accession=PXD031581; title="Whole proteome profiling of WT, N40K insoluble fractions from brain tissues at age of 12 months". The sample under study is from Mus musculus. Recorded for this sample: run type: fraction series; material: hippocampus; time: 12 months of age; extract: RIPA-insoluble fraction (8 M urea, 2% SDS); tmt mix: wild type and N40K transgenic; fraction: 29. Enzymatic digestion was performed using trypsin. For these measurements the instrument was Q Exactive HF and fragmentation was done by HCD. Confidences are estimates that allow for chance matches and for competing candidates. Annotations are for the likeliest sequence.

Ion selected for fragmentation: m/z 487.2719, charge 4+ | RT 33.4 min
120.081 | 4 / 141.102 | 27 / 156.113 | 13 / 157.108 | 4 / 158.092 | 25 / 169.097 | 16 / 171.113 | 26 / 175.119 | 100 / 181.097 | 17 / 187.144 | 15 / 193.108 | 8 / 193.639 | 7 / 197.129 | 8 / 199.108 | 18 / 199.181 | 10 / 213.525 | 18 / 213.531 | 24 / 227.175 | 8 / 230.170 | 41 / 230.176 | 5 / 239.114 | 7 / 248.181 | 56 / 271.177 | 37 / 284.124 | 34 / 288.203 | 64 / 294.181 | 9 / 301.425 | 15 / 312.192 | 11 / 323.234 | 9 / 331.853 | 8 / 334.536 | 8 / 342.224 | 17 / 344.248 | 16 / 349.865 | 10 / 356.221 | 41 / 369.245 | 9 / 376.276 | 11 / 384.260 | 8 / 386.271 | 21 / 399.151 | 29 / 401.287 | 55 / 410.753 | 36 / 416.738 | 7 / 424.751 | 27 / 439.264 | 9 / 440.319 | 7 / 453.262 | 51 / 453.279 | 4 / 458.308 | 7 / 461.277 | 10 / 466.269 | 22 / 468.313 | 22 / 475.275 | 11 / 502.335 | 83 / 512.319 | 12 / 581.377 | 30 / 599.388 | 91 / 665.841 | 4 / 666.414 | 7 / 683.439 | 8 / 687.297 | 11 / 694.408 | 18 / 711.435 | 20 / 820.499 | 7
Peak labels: y1 +R at 175.119, y2 +L at 288.203, y3 +L at 401.287, y4 +T at 502.335, y5 +P at 599.388, b1 +(tmt)-R at 386.271, b1^2+ at 193.639, b4 +VPE at 711.435, b4^2+ at 356.221, b5^2+ +H at 424.751, b6^2+ +T at 475.275, y1-18 at 157.108, y1-17 at 158.092, y2-17 at 271.177, y3-17 at 384.260, y5-18 at 581.377, b2-17 at 468.313, b4-17 at 694.408, b6-18^2+ at 466.269, a4 at 683.439, internal PA-28 at 141.102, internal PA at 169.097, internal TP-28 at 171.113, internal TP-18 at 181.097, internal VP at 197.129, internal TP at 199.108, internal LL-28 at 199.181, internal LL at 227.175, internal HT at 239.114, internal PAD at 284.124, internal PTL-18 at 294.181, internal PTL at 312.192, internal PADD at 399.151, intact tag at 230.170
Interpretation: (tmt)-RVPEHTPADDPTLLR
Confidence: almost certain
PTMs: a TMT 6/10/11-plex tag on the N-terminus | Monoisotopic mass: 1945.0584 Da | Precursor mass error: +0.0 ppm | Intensity explained: 70% | Backbone bonds with an ion: 9 of 14 | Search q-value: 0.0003 | Organism: Mus musculus | Measured neutral mass: 1945.058 Da | Order not shown by the fragments: V2-E4, P7-D10